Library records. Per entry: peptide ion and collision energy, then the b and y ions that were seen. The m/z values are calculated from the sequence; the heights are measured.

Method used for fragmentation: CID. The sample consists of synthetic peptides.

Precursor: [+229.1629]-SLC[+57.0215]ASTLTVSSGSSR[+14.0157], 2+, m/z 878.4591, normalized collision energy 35
276.167; 3% "y_2"
317.202; 50% "b_1"
397.704; 2% "y_8(2+)"
420.220; 9% "y_4"
430.286; 41% "b_2"
504.770; 11% "y_10(2+)"
507.252; 18% "y_5"
583.804; 2% "y_12(2+)"
590.317; 86% "b_3"
594.284; 63% "y_6"
661.354; 69% "b_4"
663.820; 4% "y_13(2+)"
693.353; 46% "y_7"
720.362; 17% "y_14(2+)"
748.386; 64% "b_5"
794.400; 86% "y_8"
849.434; 75% "b_6"
907.484; 51% "y_9"
962.518; 90% "b_7"
1008.532; 54% "y_10"
1063.566; 77% "b_8"
1095.564; 100% "y_11"
1162.634; 43% "b_9"
1166.601; 82% "y_12"
1249.666; 27% "b_10"
1326.632; 93% "y_13"
1336.698; 8% "b_11"
1393.719; 11% "b_12"
1439.716; 57% "y_14"
1480.751; 10% "b_13"
1567.783; 18% "b_14"

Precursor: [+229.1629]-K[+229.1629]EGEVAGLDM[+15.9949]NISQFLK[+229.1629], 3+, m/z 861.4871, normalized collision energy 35
358.739; 2% "b_2(2+)"
376.276; 12% "y_1"
451.771; 5% "b_4(2+)"
489.360; 11% "y_2"
501.305; 5% "b_5(2+)"
536.824; 5% "b_6(2+)"
565.335; 8% "b_7(2+)"
587.428; 1% "b_1"
621.877; 10% "b_8(2+)"
636.428; 14% "y_3"
670.858; 1% "y_9(2+)"
679.390; 44% "b_9(2+)"
716.471; 1% "b_2"
752.908; 4% "b_10(2+)"
764.487; 8% "y_4"
809.929; 15% "b_11(2+)"
840.963; 100% "y_13(2+)"
851.519; 24% "y_5"
866.471; 2% "b_12(2+)"
902.535; 4% "b_4"
909.987; 4% "b_13(2+)"
964.603; 7% "y_6"
974.017; 10% "b_14(2+)"
1001.603; 5% "b_5"
1047.551; 13% "b_15(2+)"
1072.640; 8% "b_6"
1078.646; 4% "y_7"
1104.093; 14% "b_16(2+)"
1129.662; 2% "b_7"
1225.681; 6% "y_8"
1242.746; 3% "b_8"
1340.708; 3% "y_9"
1357.773; 2% "b_9"
1510.814; 1% "y_11"

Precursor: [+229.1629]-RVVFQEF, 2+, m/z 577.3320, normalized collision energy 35
166.086; 3% "y_1"
295.129; 2% "y_2"
366.242; 10% "b_4(2+)"
386.271; 8% "b_1"
423.187; 3% "y_3"
430.271; 38% "b_5(2+)"
485.340; 6% "b_2"
494.793; 100% "b_6(2+)"
584.408; 6% "b_3"
731.477; 14% "b_4"
859.535; 21% "b_5"
988.578; 8% "b_6"

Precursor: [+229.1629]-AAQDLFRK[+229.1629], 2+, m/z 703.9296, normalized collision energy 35
301.207; 9% "b_1"
372.244; 7% "b_2"
376.276; 32% "y_1"
396.768; 18% "y_4(2+)"
454.282; 3% "y_5(2+)"
500.303; 6% "b_3"
516.295; 10% "b_7(2+)"
518.311; 5% "y_6(2+)"
532.377; 4% "y_2"
553.830; 5% "y_7(2+)"
615.330; 100% "b_4"
679.445; 4% "y_3"
728.414; 4% "b_5"
792.529; 87% "y_4"
875.482; 5% "b_6"
907.556; 8% "y_5"
1031.583; 26% "b_7"
1035.615; 5% "y_6"
1106.652; 14% "y_7"

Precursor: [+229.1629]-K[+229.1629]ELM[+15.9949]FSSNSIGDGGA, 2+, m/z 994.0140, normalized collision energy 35
489.230; 3% "y_6"
587.428; 4% "b_1"
649.365; 1% "b_7(2+)"
690.305; 1% "y_8"
706.386; 10% "b_8(2+)"
716.471; 4% "b_2"
749.902; 22% "b_9(2+)"
806.444; 15% "b_10(2+)"
829.555; 6% "b_3"
834.955; 10% "b_11(2+)"
864.369; 1% "y_10"
892.469; 100% "b_12(2+)"
920.979; 10% "b_13(2+)"
949.490; 14% "b_14(2+)"
976.590; 6% "b_4"
1123.659; 4% "b_5"
1210.691; 3% "b_6"
1297.723; 1% "b_7"
1411.766; 3% "b_8"
1498.798; 3% "b_9"
1611.882; 1% "b_10"

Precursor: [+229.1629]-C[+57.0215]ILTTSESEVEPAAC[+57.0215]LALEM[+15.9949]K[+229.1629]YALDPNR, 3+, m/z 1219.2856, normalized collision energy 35
386.215; 15% "y_3"
503.285; 3% "b_2"
616.369; 5% "b_3"
676.863; 2% "y_9(2+)"
685.363; 2% "y_6"
717.417; 3% "b_4"
741.385; 3% "y_10(2+)"
818.464; 2% "b_5"
848.426; 3% "y_7"
889.987; 2% "y_13(2+)"
970.003; 5% "y_14(2+)"
1005.521; 3% "y_15(2+)"
1034.539; 7% "b_7"
1089.566; 10% "y_17(2+)"
1121.571; 5% "b_8"
1154.087; 5% "y_18(2+)"
1203.622; 12% "y_19(2+)"
1205.684; 2% "y_8"
1250.614; 8% "b_9"
1268.143; 5% "y_20(2+)"
1311.659; 7% "y_21(2+)"
1349.682; 7% "b_10"
1352.719; 2% "y_9"
1376.180; 2% "y_22(2+)"
1404.715; 3% "b_21(2+)"
1419.696; 7% "y_23(2+)"
1470.220; 7% "y_24(2+)"
1478.725; 14% "b_11"
1481.762; 5% "y_10"
1486.247; 5% "b_22(2+)"
1520.744; 7% "y_25(2+)"
1521.766; 5% "b_23(2+)"
1577.286; 7% "y_26(2+)"
1578.308; 8% "b_24(2+)"
1594.846; 5% "y_11"
1633.828; 3% "y_27(2+)"
1635.821; 100% "b_25(2+)"
1646.814; 3% "b_13"
1717.852; 3% "b_14"
1741.369; 7% "b_27(2+)"
1778.967; 2% "y_13"
1990.966; 2% "b_16"

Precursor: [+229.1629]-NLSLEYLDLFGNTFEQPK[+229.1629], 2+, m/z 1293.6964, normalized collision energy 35
376.276; 3% "y_1"
457.297; 6% "b_2"
473.328; 41% "y_2"
544.329; 12% "b_3"
601.387; 8% "y_3"
657.413; 12% "b_4"
730.430; 6% "y_4"
786.456; 40% "b_5"
877.498; 8% "y_5"
949.519; 36% "b_6"
978.546; 10% "y_6"
1062.603; 25% "b_7"
1092.589; 9% "y_7"
1149.610; 43% "y_8"
1177.630; 100% "b_8"
1296.679; 1% "y_9"
1409.763; 48% "y_10"
1437.783; 25% "b_10"
1494.804; 6% "b_11"
1524.790; 22% "y_11"
1608.847; 6% "b_12"
1637.874; 13% "y_12"
1709.895; 4% "b_13"
1800.937; 14% "y_13"
1856.963; 2% "b_14"
1929.980; 6% "y_14"
1986.006; 11% "b_15"

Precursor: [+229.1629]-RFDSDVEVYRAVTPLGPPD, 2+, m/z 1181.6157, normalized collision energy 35
386.271; 5% "b_1"
595.309; 8% "y_6"
648.367; 62% "b_3"
670.838; 3% "b_9(2+)"
696.356; 8% "y_7"
735.399; 5% "b_4"
748.888; 3% "b_10(2+)"
756.906; 3% "y_14(2+)"
784.407; 3% "b_11(2+)"
814.420; 3% "y_15(2+)"
833.941; 19% "b_12(2+)"
850.426; 92% "b_5"
857.936; 5% "y_16(2+)"
866.462; 8% "y_9"
884.465; 3% "b_13(2+)"
915.449; 5% "y_17(2+)"
932.991; 5% "b_14(2+)"
949.494; 14% "b_6"
988.984; 5% "y_18(2+)"
989.533; 8% "b_15(2+)"
1018.044; 62% "b_16(2+)"
1022.563; 19% "y_10"
1066.571; 27% "b_17(2+)"
1078.537; 43% "b_7"
1115.097; 76% "b_18(2+)"
1185.626; 3% "y_11"
1284.695; 24% "y_12"
1340.668; 8% "b_9"
1413.737; 8% "y_13"
1496.770; 5% "b_10"
1512.806; 100% "y_14"
1627.833; 3% "y_15"
1666.875; 5% "b_12"
1714.865; 54% "y_16"
1829.892; 5% "y_17"
1976.960; 5% "y_18"
1978.060; 5% "b_15"

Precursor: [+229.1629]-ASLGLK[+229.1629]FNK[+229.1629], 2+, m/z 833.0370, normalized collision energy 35
301.207; 23% "b_1"
376.276; 30% "y_1"
388.239; 34% "b_2"
490.319; 32% "y_2"
497.826; 13% "y_4(2+)"
501.323; 31% "b_3"
514.847; 14% "b_6(2+)"
554.368; 8% "y_5(2+)"
558.345; 43% "b_4"
582.879; 38% "y_6(2+)"
588.381; 8% "b_7(2+)"
637.387; 61% "y_3"
639.421; 35% "y_7(2+)"
645.403; 35% "b_8(2+)"
671.429; 33% "b_5"
682.937; 88% "y_8(2+)"
994.645; 58% "y_4"
1028.687; 64% "b_6"
1107.729; 20% "y_5"
1164.750; 100% "y_6"
1175.755; 28% "b_7"
1277.835; 26% "y_7"
1289.798; 41% "b_8"
1364.867; 46% "y_8"

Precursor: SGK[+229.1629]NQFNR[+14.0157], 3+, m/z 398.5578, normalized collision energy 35
145.061; 4% "b_2"
189.135; 6% "y_1"
225.627; 3% "y_3(2+)"
251.663; 11% "b_3(2+)"
289.656; 2% "y_4(2+)"
303.178; 25% "y_2"
308.684; 33% "b_4(2+)"
346.677; 23% "y_5(2+)"
372.714; 44% "b_5(2+)"
446.248; 5% "b_6(2+)"
450.246; 100% "y_3"
502.319; 30% "b_3"
503.269; 9% "b_7(2+)"
525.306; 10% "y_6(2+)"
553.817; 3% "y_7(2+)"
578.305; 11% "y_4"
616.362; 5% "b_4"
692.347; 4% "y_5"

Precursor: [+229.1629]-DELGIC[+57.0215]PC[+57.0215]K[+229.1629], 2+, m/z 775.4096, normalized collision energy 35
345.197; 33% "b_1"
376.276; 19% "y_1"
474.240; 54% "b_2"
536.306; 8% "y_2"
587.324; 37% "b_3"
633.359; 100% "y_3"
644.345; 52% "b_4"
757.429; 59% "b_5"
793.390; 83% "y_4"
906.474; 17% "y_5"
917.460; 57% "b_6"
963.495; 62% "y_6"
1076.579; 35% "y_7"
1174.543; 9% "b_8"
1205.622; 21% "y_8"